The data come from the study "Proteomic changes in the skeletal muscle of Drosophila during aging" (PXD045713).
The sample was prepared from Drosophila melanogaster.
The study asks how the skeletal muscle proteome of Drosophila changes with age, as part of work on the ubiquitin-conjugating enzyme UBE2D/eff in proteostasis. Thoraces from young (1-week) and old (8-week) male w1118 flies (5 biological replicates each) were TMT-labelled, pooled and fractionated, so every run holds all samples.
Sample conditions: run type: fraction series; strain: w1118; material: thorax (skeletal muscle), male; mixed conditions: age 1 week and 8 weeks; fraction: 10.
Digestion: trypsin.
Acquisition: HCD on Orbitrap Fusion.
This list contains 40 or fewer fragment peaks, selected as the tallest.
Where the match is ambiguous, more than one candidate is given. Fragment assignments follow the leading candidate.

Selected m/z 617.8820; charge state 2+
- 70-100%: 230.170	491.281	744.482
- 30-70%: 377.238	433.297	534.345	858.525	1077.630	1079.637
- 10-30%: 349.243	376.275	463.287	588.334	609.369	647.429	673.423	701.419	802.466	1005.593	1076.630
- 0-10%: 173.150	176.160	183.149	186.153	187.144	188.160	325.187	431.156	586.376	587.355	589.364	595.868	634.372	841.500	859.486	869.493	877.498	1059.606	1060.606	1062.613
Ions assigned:
- 376.28: y1
- 433.30: y2
- 534.35: y3
- 647.43: y4
- 744.48: y5
- 858.53: y6
- 377.24: b1
- 491.28: b2
- 588.33: b3
- 701.42: b4
- 802.47: b5
- 859.49: b6
- 841.50: y6-17
- 349.24: a1
- 463.29: a2
- 673.42: a4
- 609.37: precursor-17(2+)
- 325.19: int. NPI
- 230.17: intact tag
Likeliest peptide: [TMT6plex]-FNPITGK[TMT6plex]
P(correct): 99%
Runners-up: none close
Modified residues: a TMT 6/10/11-plex tag on the N-terminus and a TMT 6/10/11-plex tag on K7 | Formula: C52[13C]8H97N11[15N]2O14 | Monoisotopic mass: 1233.7487 Da | Share of listed intensity explained: 76% | Backbone bonds with an ion: 6 of 6 | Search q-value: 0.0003 | Neutral mass: 1233.749 Da